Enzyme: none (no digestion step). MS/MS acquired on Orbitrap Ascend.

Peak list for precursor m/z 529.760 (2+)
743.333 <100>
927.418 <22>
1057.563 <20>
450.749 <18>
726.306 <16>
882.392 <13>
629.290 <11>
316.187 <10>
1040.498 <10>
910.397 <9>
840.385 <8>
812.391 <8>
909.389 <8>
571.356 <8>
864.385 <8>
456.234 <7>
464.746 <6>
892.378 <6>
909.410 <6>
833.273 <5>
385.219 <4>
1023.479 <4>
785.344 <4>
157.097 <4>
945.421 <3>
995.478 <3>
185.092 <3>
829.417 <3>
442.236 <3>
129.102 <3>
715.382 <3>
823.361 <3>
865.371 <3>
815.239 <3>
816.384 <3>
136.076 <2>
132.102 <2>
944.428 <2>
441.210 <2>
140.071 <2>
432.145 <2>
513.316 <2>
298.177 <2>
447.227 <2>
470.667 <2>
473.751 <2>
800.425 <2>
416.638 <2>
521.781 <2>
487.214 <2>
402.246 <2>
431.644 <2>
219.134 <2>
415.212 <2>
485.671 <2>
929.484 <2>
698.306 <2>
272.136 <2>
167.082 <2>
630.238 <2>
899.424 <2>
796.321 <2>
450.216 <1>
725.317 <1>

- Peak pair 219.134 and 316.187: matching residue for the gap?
  They sit 97.053 apart, and that matches proline (P) (residue mass 97.053).

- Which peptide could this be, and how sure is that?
  LERDDNPSL - very strong

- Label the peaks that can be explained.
  132.102 → y1+
157.097 → int(PS-CO)
167.082 → int(PS-H2O)
185.092 → int(PS)
219.134 → y2+
272.136 → int(RD)
298.177 → y3-H2O+
316.187 → y3+
629.290 → b5+
725.317 → b6-H2O+
726.306 → b6-NH3+
743.333 → b6+
812.391 → a7+
816.384 → y7+
823.361 → b7-NH3+
840.385 → b7+
899.424 → a8+
909.410 → b8-H2O+
910.397 → b8-NH3+
927.418 → b8+
945.421 → y8+

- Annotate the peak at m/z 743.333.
  The signal at m/z 743.333 corresponds to b6+, namely the first 6 residues (LERDDN), charge 1+.

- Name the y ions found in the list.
  y1, y2, y3, y7 and y8.

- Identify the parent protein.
  Importin subunit alpha-3 (KPNA4, O00629), residues 123 to 131 (shared; other genes: 1).